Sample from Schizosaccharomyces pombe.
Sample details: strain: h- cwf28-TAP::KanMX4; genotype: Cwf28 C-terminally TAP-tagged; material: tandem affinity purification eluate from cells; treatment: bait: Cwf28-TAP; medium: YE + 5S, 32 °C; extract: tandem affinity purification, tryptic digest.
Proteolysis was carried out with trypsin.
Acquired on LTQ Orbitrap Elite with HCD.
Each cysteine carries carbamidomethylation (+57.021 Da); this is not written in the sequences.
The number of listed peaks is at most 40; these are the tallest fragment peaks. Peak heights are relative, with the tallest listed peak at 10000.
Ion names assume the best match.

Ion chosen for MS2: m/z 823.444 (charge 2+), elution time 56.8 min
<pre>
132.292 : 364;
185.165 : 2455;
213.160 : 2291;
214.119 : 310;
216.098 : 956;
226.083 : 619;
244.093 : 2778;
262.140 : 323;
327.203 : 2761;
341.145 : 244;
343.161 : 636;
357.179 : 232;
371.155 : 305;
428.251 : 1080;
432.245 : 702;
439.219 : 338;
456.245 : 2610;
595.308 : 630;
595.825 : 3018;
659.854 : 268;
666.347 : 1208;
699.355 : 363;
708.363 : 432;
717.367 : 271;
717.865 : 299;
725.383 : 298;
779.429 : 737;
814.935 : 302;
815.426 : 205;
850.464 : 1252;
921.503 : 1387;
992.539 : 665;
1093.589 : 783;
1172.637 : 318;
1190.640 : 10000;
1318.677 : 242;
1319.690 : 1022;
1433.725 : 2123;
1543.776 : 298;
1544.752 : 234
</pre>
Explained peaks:
m/z 262.140: y2+
m/z 432.245: y4+
m/z 595.308: y5+
m/z 666.347: y6+
m/z 779.429: y7+
m/z 850.464: y8+
m/z 921.503: y9+
m/z 992.539: y10+
m/z 1093.589: y11+
m/z 1190.640: y12+
m/z 595.825: y12++
m/z 1319.690: y13+
m/z 1433.725: y14+
m/z 717.367: y14++
m/z 213.160: b2+
m/z 327.203: b3+
m/z 456.245: b4+
m/z 725.383: b7+
m/z 1172.637: y12-H2O+
m/z 439.219: b4-NH3+
m/z 185.165: a2+
m/z 428.251: a4+
m/z 814.935: parent-NH3++
m/z 214.119: internal VN
m/z 216.098: internal NE-CO
m/z 226.083: internal NE-H2O
m/z 244.093: internal NE
m/z 341.145: internal NEP
m/z 343.161: internal VNE
m/z 717.865: y14++ iso1
Leading candidate: IVNEPTAAAIAYGLDK [firm, 99%]
Chemical formula: C74H120N18O24
Monoisotopic mass: 1644.8723 Da
Backbone bonds with an ion: 12 of 15
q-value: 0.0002
Protein match: Endoplasmic reticulum chaperone BiP (bip1, P36604)
Residues: 203-218
Taxon: Schizosaccharomyces pombe
Order not fixed by the main ion series: I1-V2, G13-L14, D15-K16